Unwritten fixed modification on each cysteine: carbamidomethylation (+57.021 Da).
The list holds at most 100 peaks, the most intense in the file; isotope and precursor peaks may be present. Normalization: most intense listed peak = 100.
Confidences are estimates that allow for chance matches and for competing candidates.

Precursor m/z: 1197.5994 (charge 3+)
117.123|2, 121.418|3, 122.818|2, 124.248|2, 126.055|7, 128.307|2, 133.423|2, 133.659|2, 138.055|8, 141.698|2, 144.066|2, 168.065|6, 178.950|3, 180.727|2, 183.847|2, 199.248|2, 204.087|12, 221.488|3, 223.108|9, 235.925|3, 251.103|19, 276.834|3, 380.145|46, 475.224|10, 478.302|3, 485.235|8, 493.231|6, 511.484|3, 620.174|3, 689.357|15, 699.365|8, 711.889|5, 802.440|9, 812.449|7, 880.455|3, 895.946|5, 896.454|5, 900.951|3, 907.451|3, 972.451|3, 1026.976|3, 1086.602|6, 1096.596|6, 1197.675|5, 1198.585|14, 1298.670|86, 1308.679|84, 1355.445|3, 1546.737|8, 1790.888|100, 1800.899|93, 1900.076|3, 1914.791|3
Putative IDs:
1) TAGELNLLDSDLDVDTKVRHTWSPGALQYYGR 0.60
2) something unlisted 0.40
Ions assigned: 699.37 b7, 812.45 b8, 895.95 y15^2, 896.45 y15^2 M+1, 900.95 b17^2, 1790.89 y15, 1800.90 b17

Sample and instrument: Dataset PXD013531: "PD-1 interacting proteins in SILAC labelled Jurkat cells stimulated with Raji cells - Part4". The specimen is from Homo sapiens. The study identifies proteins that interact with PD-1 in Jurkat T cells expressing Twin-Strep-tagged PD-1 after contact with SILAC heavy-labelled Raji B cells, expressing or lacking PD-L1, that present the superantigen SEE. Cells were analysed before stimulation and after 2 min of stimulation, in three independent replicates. Sample conditions: strain: Jurkat T cells with heavy-labelled Raji B cells; material: PD-1-OST affinity-purified complexes from cell lysate; extract: Strep-Tactin affinity purification. Proteolysis was carried out with trypsin. Instrument = Orbitrap Fusion Lumos. Fragment peaks have been charge-reduced to 1+ wherever their charge could be determined.